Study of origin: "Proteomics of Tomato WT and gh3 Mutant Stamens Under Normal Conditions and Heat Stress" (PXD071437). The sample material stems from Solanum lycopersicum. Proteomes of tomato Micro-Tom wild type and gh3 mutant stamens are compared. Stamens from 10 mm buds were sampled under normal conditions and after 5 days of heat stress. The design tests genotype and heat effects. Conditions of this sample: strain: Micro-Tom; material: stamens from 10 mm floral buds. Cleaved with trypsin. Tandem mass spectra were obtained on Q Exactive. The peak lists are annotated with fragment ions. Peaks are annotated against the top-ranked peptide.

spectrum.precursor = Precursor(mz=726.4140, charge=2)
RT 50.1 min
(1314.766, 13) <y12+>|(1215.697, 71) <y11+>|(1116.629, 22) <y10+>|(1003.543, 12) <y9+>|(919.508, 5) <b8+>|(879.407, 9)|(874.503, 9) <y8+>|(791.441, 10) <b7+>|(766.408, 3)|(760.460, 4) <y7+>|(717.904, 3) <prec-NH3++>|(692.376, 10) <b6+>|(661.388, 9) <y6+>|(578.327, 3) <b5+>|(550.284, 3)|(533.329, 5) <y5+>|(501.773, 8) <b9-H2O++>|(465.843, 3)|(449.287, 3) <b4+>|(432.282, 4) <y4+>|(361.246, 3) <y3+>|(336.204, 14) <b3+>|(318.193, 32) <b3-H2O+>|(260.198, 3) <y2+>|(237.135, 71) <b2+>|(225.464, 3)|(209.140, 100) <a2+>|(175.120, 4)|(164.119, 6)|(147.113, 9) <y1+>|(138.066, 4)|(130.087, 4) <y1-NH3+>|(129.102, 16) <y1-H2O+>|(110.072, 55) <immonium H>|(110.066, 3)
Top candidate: HVVLENVQTATLK
Match confidence: 0.99
Could also be: none
PTMs: none | Molecular formula: C64H110N18O20 | Theoretical neutral mass: 1450.8144 Da | Cleavages seen: 12 of 12